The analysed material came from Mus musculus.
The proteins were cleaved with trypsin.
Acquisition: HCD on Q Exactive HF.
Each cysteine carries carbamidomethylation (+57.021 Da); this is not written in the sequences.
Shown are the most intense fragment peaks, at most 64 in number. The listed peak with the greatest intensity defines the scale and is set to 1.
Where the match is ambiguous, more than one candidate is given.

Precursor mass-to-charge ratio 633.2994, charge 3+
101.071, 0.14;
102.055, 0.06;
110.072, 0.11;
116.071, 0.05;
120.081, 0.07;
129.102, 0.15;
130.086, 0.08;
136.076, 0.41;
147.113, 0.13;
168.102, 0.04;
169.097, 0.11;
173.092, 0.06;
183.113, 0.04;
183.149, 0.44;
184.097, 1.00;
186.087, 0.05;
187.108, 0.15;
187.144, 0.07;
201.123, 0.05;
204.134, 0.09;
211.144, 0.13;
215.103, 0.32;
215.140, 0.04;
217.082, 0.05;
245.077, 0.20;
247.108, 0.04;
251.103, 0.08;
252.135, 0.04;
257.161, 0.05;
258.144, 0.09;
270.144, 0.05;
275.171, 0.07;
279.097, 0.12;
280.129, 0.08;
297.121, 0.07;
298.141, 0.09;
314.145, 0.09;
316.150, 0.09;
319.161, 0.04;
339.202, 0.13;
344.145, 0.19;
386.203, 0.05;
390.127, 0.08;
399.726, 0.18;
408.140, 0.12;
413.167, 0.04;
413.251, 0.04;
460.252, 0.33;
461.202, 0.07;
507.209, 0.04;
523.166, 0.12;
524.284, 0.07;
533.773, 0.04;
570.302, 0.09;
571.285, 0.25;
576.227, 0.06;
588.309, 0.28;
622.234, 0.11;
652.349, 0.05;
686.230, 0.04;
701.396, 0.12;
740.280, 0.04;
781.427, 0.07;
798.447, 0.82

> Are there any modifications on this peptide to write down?
Yes, the following: succinylation on K8.

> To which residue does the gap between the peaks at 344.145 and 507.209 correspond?
The gap is 163.064, which matches tyrosine (Y), residue mass 163.063.

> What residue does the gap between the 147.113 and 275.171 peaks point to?
The observed gap, 128.058, agrees with the residue mass of glutamine (Q), 128.059.

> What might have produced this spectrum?
VDEYDYSK[Succinyl]PIQGQQK [99%]

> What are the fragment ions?
147.113  y1
275.171  y2
460.252  y4
588.309  y5
701.396  y6
798.447  y7
399.726  y7^2+
215.103  b2
344.145  b3
507.209  b4
622.234  b5
129.102  y1-H2O
130.086  y1-NH3
257.161  y2-H2O
258.144  y2-NH3
386.203  y3-NH3
571.285  y5-NH3
781.427  y7-NH3
187.108  a2
316.150  a3
183.149  int(PI-CO)
186.087  int(QG)
211.144  int(PI)
217.082  int(DE-CO)
245.077  int(DE)
251.103  int(YS)
279.097  int(YD)
314.145  int(QGQ)
339.202  int(PIQ)
390.127  int(DEY-H2O)
408.140  int(DEY)
523.166  int(DEYD)
524.284  int(PIQGQ)
101.071  Q immonium
102.055  E immonium
136.076  Y immonium